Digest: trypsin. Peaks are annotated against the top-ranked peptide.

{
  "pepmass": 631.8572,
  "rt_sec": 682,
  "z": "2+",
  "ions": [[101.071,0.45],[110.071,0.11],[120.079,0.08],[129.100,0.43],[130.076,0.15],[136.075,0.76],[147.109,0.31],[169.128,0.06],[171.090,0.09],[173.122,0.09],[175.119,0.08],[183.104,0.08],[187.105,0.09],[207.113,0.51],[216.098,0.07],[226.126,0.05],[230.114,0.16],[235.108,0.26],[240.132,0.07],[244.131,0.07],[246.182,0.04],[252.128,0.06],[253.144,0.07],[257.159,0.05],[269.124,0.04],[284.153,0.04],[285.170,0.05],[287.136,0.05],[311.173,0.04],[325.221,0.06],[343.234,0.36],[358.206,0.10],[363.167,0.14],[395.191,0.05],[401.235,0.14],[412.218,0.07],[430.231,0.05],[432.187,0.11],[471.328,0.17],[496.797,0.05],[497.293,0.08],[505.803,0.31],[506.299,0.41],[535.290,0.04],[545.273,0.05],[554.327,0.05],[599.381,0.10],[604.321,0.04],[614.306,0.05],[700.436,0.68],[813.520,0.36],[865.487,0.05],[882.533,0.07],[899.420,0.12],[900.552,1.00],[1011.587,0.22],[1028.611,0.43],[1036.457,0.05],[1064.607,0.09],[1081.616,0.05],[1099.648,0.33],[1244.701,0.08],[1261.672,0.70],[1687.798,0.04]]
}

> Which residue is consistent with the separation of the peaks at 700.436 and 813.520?
With a residue mass of 113.084, leucine or isoleucine (L/I) matches the gap of 113.084.

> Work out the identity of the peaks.
900.552: y8+ | 136.075: Y immonium | 700.436: y6+ | 207.113: a2+ | 101.071: Q immonium | 1028.611: y9+ | 506.299: y9-NH3++ | 343.234: y3+ | 813.520: y7+ | 1099.648: y10+ | 505.803: y9-H2O++ | 235.108: b2+ | 1011.587: y9-NH3+ | 471.328: y4+ | 230.114: int(TQ) | 363.167: b3+ | 432.187: b4-H2O+ | 216.098: int(QS) | 545.273: b5-H2O+ | 430.231: int(QSIT) | 257.159: int(QK) | 287.136: int(AQS) | 246.182: y2+ | 269.124: int(AQS-H2O)

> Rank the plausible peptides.
YAQSITQKPVK 99%

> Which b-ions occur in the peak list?
b2 and b3.

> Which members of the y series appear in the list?
y2, y3, y4, y6, y7, y8, y9 and y10.

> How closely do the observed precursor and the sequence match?
The theoretical value, m/z 631.8588, yields a relative error of -2.5 ppm.